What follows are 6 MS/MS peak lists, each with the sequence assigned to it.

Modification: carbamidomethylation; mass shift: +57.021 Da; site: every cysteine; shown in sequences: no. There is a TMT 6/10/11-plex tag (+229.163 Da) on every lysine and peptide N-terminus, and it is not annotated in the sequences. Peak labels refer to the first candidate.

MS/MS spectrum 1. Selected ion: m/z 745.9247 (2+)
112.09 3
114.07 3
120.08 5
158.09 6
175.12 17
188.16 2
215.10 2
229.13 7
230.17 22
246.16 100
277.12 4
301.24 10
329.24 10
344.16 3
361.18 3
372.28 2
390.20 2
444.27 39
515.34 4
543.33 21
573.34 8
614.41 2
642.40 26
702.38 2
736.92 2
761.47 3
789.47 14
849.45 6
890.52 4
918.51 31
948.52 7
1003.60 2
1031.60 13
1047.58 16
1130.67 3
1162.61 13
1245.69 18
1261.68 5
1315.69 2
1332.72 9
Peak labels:
175.12  y_1 +R
246.16  y_2 +A
361.18  y_3 +D
573.34  y_5 +LV
702.38  y_6 +E
849.45  y_7 +F
948.52  y_8 +V
1047.58  y_9 +V
1162.61  y_10 +D
329.24  b_1 +V
444.27  b_2 +D
543.33  b_3 +V
642.40  b_4 +V
789.47  b_5 +F
918.51  b_6 +E
1031.60  b_7 +L
1130.67  b_8 +V
1245.69  b_9 +D
158.09  y_1-NH3
229.13  y_2-NH3
344.16  y_3-NH3
301.24  a_1
515.34  a_3
614.41  a_4
761.47  a_5
890.52  a_6
1003.60  a_7
736.92  precursor-H2O++
215.10  int. DV
277.12  int. FE
390.20  int. FEL
112.09  imm(R-NH3)
120.08  imm(F)
230.17  intact tag
Peptide call: VDVVFELVDAR - 99%
Error: +0.3 ppm; Neutral mass: 1489.835 Da

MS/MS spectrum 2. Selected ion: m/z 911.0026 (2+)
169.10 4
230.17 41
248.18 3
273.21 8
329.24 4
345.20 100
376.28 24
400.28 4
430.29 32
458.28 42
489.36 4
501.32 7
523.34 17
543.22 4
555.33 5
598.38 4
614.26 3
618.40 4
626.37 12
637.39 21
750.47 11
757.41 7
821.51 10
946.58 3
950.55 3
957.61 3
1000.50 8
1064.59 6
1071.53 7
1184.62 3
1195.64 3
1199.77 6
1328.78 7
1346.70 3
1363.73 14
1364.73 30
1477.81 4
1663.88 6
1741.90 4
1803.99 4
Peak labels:
376.28  y_1 +K
523.34  y_2 +F
637.39  y_3 +N
750.47  y_4 +L
821.51  y_5 +A
950.55  y_6 +E
1064.59  y_7 +N
1195.64  y_8 +M
1363.73  y_10 +PA
345.20  b_1 +D
458.28  b_2 +I
555.33  b_3 +P
626.37  b_4 +A
757.41  b_5 +M
1000.50  b_7 +NE
1071.53  b_8 +A
1184.62  b_9 +L
1346.70  y_10-NH3
430.29  a_2
598.38  a_4
169.10  int. PA
543.22  int. PAMNE
614.26  int. PAMNEA
230.17  intact tag
Peptide call: DIPAMNEALNFK - 99%
Error: -0.1 ppm; Neutral mass: 1819.991 Da

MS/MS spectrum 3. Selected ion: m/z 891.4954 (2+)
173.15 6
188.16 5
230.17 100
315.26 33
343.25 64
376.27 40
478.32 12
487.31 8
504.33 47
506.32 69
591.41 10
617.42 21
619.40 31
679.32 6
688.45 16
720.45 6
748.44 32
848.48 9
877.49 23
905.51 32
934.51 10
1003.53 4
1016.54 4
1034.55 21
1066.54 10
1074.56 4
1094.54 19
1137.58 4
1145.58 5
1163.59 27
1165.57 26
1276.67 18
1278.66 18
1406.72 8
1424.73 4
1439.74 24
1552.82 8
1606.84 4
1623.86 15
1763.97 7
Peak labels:
376.27  y_1 +K
504.33  y_2 +Q
617.42  y_3 +I
688.45  y_4 +A
848.48  y_5 +C
905.51  y_6 +G
1034.55  y_7 +E
1163.59  y_8 +E
1276.67  y_9 +I
1439.74  y_10 +Y
343.25  b_1 +L
506.32  b_2 +Y
619.40  b_3 +I
748.44  b_4 +E
877.49  b_5 +E
934.51  b_6 +G
1094.54  b_7 +C
1165.57  b_8 +A
1278.66  b_9 +I
1406.72  b_10 +Q
487.31  y_2-NH3
1016.54  y_7-H2O
1145.58  y_8-H2O
315.26  a_1
478.32  a_2
591.41  a_3
720.45  a_4
1066.54  a_7
1137.58  a_8
230.17  intact tag
Peptide call: LYIEEGCAIQK - 99%
Error: -2.0 ppm; Neutral mass: 1780.976 Da

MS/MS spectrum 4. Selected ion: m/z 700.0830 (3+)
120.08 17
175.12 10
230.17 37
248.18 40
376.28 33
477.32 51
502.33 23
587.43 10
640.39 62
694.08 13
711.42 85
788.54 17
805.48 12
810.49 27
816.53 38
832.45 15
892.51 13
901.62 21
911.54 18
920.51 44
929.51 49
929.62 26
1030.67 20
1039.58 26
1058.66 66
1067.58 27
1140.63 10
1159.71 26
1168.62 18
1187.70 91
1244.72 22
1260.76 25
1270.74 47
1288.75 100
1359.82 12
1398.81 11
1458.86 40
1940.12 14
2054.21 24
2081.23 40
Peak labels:
376.28  y_1 +K
477.32  y_2 +T
640.39  y_3 +Y
711.42  y_4 +A
810.49  y_5 +V
911.54  y_6 +T
587.43  b_1 +K
816.53  b_3 +TQ
929.62  b_4 +L
1058.66  b_5 +E
1187.70  b_6 +E
1288.75  b_7 +T
1458.86  b_9 +VA
1270.74  b_7-H2O
788.54  a_3
901.62  a_4
1030.67  a_5
1159.71  a_6
1260.76  a_7
694.08  precursor-H2O+++
230.17  intact tag
Peptide call: KTQLEETVAYTK - 99%
Error: -0.9 ppm; Neutral mass: 2097.227 Da

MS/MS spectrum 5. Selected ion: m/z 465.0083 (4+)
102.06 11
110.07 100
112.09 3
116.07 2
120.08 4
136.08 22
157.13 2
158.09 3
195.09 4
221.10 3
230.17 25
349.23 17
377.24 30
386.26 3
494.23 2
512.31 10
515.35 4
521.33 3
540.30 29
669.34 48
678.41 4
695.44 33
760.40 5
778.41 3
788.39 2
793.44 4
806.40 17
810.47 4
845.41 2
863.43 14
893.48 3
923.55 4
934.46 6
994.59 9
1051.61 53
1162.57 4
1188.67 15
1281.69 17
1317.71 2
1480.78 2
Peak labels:
695.44  y_3 +YKR
810.47  y_4 +D
923.55  y_5 +L
994.59  y_6 +A
1051.61  y_7 +G
1188.67  y_8 +H
1317.71  y_9 +E
1480.78  y_10 +Y
377.24  b_1 +F
540.30  b_2 +Y
669.34  b_3 +E
806.40  b_4 +H
863.43  b_5 +G
934.46  b_6 +A
1162.57  b_8 +LD
158.09  y_1-NH3
515.35  y_2-NH3
678.41  y_3-NH3
793.44  y_4-NH3
788.39  b_4-H2O
845.41  b_5-H2O
512.31  a_2
778.41  a_4
195.09  int. HG
521.33  int. YK
102.06  imm(E)
110.07  imm(H)
112.09  imm(R-NH3)
120.08  imm(F)
136.08  imm(Y)
230.17  intact tag
Peptide call: FYEHGALDYKR - 99%
Error: +2.9 ppm; Neutral mass: 1856.004 Da

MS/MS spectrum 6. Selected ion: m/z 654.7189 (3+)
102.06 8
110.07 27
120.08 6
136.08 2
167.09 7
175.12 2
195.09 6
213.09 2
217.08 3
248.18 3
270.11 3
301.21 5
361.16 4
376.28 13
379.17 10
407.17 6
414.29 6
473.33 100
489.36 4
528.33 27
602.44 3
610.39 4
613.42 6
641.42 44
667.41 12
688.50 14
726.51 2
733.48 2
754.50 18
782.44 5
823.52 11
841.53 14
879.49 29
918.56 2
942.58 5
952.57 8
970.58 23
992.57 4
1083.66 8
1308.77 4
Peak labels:
376.28  y_1 +K
473.33  y_2 +P
610.39  y_3 +H
667.41  y_4 +G
782.44  y_5 +D
879.49  y_6 +P
992.57  y_7 +L
301.21  b_1 +A
414.29  b_2 +L
528.33  b_3 +N
641.42  b_4 +L
754.50  b_5 +I
841.53  b_6 +S
970.58  b_7 +E
1083.66  b_8 +L
823.52  b_6-H2O
952.57  b_7-H2O
613.42  a_4
726.51  a_5
942.58  a_7
167.09  int. GH-CO
195.09  int. GH
213.09  int. PD
217.08  int. SE
270.11  int. PDG
407.17  int. PDGH
102.06  imm(E)
110.07  imm(H)
Peptide call: ALNLISELPDGHPK - 99%
Error: -0.1 ppm; Neutral mass: 1961.135 Da

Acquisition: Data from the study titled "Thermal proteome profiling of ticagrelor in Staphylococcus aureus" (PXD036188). organism=Staphylococcus aureus. The digestion used trypsin. Run on Q Exactive.